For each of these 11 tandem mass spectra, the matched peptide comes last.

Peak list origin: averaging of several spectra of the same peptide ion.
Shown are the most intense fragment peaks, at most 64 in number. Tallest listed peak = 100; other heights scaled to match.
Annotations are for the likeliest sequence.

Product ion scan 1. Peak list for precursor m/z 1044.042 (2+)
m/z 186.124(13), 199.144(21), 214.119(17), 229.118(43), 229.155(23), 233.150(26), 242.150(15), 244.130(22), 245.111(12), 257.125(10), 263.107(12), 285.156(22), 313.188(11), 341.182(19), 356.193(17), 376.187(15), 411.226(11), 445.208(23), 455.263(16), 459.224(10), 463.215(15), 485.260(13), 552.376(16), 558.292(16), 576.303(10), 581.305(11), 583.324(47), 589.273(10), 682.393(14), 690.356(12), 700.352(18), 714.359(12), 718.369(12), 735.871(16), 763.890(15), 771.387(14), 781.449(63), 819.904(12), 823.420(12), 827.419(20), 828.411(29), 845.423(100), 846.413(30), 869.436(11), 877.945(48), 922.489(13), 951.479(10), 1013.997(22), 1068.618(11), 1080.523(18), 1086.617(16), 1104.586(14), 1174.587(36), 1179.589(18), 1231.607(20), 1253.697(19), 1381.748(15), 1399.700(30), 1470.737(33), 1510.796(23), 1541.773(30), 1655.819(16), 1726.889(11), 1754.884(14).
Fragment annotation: 214.119 int. AAA; 229.118 b2; 233.150 y2; 376.187 b3; 445.208 b4-H2O; 463.215 b4; 558.292 b5-H2O; 576.303 b5; 700.352 b13²⁺; 735.871 b14²⁺; 771.387 b15²⁺; 819.904 b16-H2O²⁺; 869.436 b17-H2O²⁺; 1174.587 b10; 1231.607 b11; 1399.700 b13; 1470.737 b14; 1541.773 b15
Rank 1: VEFSIEQGQRGPAAAN[Deamidated]VVTL
Probability: 0.99
Could also be: none close

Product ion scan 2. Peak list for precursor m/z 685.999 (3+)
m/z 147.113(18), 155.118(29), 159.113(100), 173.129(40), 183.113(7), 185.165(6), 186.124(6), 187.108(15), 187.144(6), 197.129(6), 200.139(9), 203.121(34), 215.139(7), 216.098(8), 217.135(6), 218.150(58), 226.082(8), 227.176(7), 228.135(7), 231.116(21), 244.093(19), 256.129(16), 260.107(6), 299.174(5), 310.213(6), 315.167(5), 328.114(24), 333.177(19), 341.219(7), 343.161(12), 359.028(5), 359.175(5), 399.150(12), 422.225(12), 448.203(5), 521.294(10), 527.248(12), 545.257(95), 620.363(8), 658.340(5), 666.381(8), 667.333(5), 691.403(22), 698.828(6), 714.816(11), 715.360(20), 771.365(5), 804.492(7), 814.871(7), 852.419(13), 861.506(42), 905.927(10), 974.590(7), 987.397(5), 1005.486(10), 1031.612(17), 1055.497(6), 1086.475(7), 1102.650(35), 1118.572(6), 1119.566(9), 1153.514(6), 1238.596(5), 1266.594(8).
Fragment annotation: 147.113 y1; 159.113 a2; 187.108 b2; 200.139 y2-H2O; 218.150 y2; 315.167 y3-H2O; 328.114 int. PDD; 333.177 y3; 343.161 int. NEV; 359.175 int. VVC[Carbamidomethyl]; 399.150 int. PDDA; 448.203 y4; 527.248 y5-H2O; 545.257 y5; 658.340 y6; 715.360 y7; 852.419 y8
Rank 1: SVCISINEVVC[Carbamidomethyl]HGIPDDAK
Probability: 0.99
Could also be: none close

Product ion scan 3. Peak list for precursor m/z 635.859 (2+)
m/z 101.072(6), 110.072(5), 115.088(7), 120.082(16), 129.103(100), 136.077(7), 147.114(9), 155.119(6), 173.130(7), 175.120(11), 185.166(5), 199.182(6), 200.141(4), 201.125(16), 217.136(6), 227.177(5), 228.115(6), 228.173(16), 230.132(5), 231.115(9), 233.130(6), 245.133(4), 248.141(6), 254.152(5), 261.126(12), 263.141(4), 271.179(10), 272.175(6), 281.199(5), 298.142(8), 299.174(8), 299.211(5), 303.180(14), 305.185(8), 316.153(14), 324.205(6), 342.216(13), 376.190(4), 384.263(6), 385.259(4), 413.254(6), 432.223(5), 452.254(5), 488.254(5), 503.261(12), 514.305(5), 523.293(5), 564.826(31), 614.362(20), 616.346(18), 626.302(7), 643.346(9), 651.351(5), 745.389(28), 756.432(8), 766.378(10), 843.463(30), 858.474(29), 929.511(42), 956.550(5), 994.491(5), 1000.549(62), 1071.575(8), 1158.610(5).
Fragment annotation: 101.072 imm. Q; 115.088 a1; 175.120 y1; 254.152 b2-NH3; 271.179 b2; 303.180 y2; 324.205 b3-H2O; 342.216 b3; 384.263 int. KAAL; 385.259 a4; 413.254 b4; 432.223 y3; 503.261 y4; 564.826 y10²⁺; 616.346 y5; 745.389 y6; 858.474 y7; 929.511 y8; 1000.549 y9
Rank 1: [Carbamyl]-VKAALELAEQR
Probability: 0.98
Could also be: none close

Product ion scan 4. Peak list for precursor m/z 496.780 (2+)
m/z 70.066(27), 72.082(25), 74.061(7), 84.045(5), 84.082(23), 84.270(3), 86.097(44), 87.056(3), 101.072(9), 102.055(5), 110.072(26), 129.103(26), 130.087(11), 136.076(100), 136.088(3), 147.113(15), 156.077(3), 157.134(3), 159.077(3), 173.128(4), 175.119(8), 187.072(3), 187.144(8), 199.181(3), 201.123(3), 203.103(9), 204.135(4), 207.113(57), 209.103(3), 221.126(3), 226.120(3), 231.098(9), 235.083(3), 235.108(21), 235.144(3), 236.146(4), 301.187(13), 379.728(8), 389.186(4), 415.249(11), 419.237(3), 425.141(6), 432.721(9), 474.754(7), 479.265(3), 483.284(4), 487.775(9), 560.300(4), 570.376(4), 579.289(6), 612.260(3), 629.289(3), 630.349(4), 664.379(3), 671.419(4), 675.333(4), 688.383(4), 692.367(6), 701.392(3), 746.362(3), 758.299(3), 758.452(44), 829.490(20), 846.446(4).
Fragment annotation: 70.066 imm. P; 74.061 imm. T; 84.082 imm. K-NH3; 86.097 imm. L/I; 129.103 y1-H2O; 130.087 y1-NH3; 136.076 imm. Y; 147.113 y1; 159.077 int. AS; 204.135 y2; 207.113 a2; 235.108 b2; 301.187 y3; 379.728 y7²⁺; 415.249 y8²⁺; 487.775 precursor-H2O²⁺; 570.376 y5; 579.289 b5; 664.379 a6; 671.419 y6; 692.367 b6; 758.452 y7; 829.490 y8; 846.446 b8
Rank 1: YASTRLPGK
Probability: 0.99
Could also be: none close

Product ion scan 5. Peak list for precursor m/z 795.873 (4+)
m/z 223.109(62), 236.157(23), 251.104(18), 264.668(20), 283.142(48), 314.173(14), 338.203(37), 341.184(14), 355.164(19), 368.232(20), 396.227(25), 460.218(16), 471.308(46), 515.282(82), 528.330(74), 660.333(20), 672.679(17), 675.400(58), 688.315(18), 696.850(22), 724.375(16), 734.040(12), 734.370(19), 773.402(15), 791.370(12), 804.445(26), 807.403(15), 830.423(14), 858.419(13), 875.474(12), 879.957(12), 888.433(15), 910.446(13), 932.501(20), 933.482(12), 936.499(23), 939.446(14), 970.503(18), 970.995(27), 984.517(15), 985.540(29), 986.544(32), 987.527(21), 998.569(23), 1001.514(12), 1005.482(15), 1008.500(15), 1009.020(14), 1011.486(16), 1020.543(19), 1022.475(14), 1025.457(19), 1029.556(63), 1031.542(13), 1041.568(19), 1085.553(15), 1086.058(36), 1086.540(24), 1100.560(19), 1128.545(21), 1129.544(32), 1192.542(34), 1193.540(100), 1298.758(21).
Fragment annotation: 223.109 a2; 236.157 y4²⁺; 251.104 b2; 264.668 y5²⁺; 338.203 y6²⁺; 355.164 int. PGAE; 460.218 int. SSER; 471.308 y4; 515.282 y10²⁺; 528.330 y5; 675.400 y6; 791.370 precursor-H2O⁴⁺; 804.445 y7; 830.423 y16-H2O²⁺; 875.474 y8; 932.501 y9; 1029.556 y10
Rank 1: SYTCNQFSLSSERPMIGFCPGAEFGPAKR
Probability: 0.90
Could also be: none close

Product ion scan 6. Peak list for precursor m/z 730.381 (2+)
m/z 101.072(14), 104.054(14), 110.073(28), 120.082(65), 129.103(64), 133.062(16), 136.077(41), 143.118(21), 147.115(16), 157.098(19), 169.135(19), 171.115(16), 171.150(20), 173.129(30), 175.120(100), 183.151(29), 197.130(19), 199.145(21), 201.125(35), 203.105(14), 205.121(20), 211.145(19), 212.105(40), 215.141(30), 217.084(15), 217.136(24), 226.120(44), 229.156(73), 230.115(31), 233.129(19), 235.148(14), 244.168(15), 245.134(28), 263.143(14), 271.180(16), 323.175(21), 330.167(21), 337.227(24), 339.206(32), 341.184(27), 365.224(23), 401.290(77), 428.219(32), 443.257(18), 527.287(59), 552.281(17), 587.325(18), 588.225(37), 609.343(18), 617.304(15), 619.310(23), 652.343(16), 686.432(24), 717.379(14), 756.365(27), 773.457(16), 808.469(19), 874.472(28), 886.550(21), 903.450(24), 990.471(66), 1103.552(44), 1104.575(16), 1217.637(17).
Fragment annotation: 110.073 imm. H; 120.082 imm. F; 129.103 a1; 157.098 b1; 175.120 y1; 226.120 b2-H2O; 330.167 int. SLE; 339.206 b3-H2O; 552.281 y9²⁺; 619.310 y5; 652.343 y11²⁺; 756.365 y6; 903.450 y7; 990.471 y8; 1103.552 y9
Rank 1: [Carbamyl]-LSIISFHSLEDR
Probability: 0.99
Could also be: none close

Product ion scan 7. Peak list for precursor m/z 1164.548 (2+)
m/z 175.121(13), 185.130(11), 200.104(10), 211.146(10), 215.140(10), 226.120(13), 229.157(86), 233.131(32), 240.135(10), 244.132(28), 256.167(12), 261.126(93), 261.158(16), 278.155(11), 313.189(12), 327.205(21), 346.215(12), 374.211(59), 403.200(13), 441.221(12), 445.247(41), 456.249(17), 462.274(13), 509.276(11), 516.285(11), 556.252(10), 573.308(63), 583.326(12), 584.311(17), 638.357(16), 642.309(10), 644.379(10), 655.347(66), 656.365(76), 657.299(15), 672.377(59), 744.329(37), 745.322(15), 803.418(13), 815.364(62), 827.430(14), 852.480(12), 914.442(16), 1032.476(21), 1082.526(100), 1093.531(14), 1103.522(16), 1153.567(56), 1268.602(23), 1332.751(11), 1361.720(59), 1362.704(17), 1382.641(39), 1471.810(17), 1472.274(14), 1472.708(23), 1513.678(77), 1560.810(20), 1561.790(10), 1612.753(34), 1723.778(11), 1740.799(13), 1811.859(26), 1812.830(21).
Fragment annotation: 240.135 int. APA; 261.126 y2-NH3; 278.155 y2; 313.189 int. IAQ; 374.211 int. PYI; 441.221 y3; 445.247 int. PYIA; 556.252 y4; 573.308 int. PYIAQ; 644.379 a6; 655.347 b6-NH3; 657.299 y5; 672.377 b6; 744.329 y6; 745.322 y6 iso1; 815.364 y7; 914.442 y8; 1082.526 y10; 1153.567 y11; 1268.602 y12; 1382.641 y13
Rank 1: VPYIAQVM[Carboxy]NDAPAVASTDYMK
Probability: 0.98
Could also be: none close

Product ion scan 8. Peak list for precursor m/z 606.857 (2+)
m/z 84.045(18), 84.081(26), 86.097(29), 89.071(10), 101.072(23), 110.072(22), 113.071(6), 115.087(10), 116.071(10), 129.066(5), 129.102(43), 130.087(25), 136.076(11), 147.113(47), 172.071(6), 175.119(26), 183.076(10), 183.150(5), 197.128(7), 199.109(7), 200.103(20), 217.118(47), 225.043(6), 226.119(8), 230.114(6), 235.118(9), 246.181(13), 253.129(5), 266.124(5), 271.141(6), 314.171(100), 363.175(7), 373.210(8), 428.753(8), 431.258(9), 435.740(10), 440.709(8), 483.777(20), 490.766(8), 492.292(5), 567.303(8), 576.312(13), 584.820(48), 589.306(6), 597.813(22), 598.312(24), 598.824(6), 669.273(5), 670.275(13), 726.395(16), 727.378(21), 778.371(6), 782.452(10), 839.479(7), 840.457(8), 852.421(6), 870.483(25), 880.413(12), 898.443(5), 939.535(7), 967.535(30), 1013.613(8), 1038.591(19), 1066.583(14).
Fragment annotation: 84.045 imm. E-H2O; 84.081 imm. K-NH3; 86.097 imm. L/I; 101.072 imm. Q; 129.102 y1-H2O; 130.087 y1-NH3; 147.113 y1; 183.076 b2-NH3; 200.103 b2; 246.181 y2; 253.129 b3-H2O; 271.141 b3; 431.258 y4; 782.452 b7; 839.479 b8; 939.535 a9; 967.535 b9; 1013.613 y9
Rank 1: AQALRIEGQVK
Probability: 0.99
Could also be: none close

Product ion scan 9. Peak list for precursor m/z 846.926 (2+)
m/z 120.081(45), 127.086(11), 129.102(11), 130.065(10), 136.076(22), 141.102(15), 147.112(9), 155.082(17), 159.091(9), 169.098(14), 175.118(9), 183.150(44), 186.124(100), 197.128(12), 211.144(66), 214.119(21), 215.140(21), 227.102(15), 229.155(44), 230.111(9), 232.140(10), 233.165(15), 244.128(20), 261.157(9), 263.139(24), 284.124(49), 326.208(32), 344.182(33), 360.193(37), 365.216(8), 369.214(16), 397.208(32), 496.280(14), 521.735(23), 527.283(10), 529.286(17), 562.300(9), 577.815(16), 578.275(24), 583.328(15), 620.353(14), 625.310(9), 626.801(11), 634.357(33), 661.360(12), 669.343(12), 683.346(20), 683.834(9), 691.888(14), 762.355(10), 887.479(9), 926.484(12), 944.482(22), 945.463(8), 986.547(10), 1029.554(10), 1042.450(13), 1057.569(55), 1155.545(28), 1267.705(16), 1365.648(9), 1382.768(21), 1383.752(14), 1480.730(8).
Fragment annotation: 120.081 imm. F; 129.102 y1-H2O; 147.112 y1; 233.165 a2; 261.157 b2; 365.216 y3; 926.484 y8-H2O; 944.482 y8
Rank 1: IFGAGMATDAFFVAFK
Probability: 0.90
Could also be: none close

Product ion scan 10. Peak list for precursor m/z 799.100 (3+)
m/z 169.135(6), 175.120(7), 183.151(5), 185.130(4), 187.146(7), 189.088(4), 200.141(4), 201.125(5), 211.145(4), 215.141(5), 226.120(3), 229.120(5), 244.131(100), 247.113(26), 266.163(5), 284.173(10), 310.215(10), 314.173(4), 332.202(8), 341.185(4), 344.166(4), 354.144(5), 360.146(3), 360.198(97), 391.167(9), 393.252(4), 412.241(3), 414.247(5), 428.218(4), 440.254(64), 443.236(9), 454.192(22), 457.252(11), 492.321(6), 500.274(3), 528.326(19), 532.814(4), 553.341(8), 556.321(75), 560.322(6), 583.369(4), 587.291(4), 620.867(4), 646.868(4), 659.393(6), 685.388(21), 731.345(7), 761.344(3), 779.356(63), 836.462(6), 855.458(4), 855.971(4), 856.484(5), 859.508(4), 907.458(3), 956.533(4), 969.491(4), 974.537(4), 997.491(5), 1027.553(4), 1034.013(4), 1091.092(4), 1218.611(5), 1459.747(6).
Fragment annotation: 187.146 a2; 215.141 b2; 266.163 y2-H2O; 284.173 y2; 412.241 b7²⁺; 532.814 b10²⁺; 560.322 y4; 646.868 b12²⁺; 659.393 y5; 855.458 y15²⁺; 855.971 y15²⁺ iso1; 856.484 y15²⁺ iso2; 859.508 y7; 956.533 y8-H2O; 974.537 y8; 1091.092 y19²⁺; 1218.611 y10; 1459.747 y13
Rank 1: LTKETIHLGALDEDSIVYIHK
Probability: 0.90
Could also be: none close

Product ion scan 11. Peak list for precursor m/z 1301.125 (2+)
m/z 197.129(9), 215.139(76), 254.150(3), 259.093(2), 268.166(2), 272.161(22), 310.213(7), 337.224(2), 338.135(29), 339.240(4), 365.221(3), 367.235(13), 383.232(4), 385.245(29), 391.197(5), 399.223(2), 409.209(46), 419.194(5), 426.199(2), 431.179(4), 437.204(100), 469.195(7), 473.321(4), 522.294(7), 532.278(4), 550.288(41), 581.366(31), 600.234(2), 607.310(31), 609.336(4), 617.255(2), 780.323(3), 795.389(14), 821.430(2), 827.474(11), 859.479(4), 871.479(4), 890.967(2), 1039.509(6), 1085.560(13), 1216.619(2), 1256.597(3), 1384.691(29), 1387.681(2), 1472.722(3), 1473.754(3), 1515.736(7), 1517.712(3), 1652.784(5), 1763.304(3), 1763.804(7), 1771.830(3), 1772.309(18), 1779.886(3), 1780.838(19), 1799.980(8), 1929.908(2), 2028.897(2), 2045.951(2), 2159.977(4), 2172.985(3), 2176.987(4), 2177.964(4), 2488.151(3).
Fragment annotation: 197.129 b2-H2O; 215.139 b2; 431.179 int. MPAM; 437.204 int. HMPA; 473.321 y4; 1085.560 y10; 1384.691 y13; 1515.736 y14; 1652.784 y15; 1929.908 y17; 2172.985 y19; 2488.151 y22
Rank 1: ITTLNENYHMPAMPEGAEEGIRK
Probability: 0.98
Could also be: none close

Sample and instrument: Sample origin: Escherichia coli. Fragmentation mode: HCD.